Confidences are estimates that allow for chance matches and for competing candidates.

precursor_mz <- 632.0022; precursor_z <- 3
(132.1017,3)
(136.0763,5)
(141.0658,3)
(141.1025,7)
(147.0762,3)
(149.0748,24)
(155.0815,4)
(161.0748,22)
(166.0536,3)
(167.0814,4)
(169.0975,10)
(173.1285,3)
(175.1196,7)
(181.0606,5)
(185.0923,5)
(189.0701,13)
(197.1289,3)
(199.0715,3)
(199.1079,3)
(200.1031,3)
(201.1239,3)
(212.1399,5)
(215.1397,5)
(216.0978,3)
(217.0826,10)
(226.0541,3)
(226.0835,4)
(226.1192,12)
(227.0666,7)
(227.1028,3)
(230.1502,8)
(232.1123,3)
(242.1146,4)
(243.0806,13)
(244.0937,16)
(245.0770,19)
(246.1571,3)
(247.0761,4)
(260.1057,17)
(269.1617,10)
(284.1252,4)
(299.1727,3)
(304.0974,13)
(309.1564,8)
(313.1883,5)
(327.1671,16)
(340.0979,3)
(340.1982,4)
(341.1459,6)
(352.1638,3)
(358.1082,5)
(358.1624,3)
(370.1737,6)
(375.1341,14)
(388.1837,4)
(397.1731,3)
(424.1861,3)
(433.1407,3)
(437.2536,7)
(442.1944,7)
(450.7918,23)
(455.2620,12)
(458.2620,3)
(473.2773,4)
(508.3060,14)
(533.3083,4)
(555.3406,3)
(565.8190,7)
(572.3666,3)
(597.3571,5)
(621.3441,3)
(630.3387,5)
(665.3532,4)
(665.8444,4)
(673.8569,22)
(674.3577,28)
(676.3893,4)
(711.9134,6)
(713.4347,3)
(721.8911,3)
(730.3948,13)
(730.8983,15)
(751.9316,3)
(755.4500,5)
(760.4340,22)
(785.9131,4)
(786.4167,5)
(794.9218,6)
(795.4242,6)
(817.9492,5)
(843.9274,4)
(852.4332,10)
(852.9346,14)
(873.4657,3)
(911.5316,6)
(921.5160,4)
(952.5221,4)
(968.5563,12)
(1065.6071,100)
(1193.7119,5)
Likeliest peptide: MQDPAGTKPGPTVRPGATL [confident]
Molecular formula: C81H136N24O26S
Monoisotopic mass: 1892.9778 Da
Mass error: +3.7 ppm
Intensity explained: 36%
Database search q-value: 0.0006
Protein: Uncharacterized protein (NITMOv2_1429, A0A0K2GA59)
Residues: 193-211
Protein's organism: Nitrospira moscoviensis
Fragment ions:
132.1017 y1
215.1397 y2-H2O
226.1192 internal PAG
232.1123 a2
243.0806 b2-NH3
260.1057 b2
284.1252 internal DPA
299.1727 y6-NH3++
327.1671 internal PAGT
341.1459 internal QDP
358.1082 b3-NH3
375.1341 b3
455.2620 internal PAGTK
458.2620 y5
533.3083 y11++
597.3571 y12++
676.3893 y14++
711.9134 y15++
713.4347 y7
760.4340 y16++
817.9492 y17++
873.4657 y18-NH3++
911.5316 y9
968.5563 y10
1065.6071 y11
1193.7119 y12

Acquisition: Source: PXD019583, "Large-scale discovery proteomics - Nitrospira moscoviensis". Organism: Nitrospira moscoviensis. The proteins underwent chymotrypsin digestion. Measurements were performed with Q Exactive as the instrument.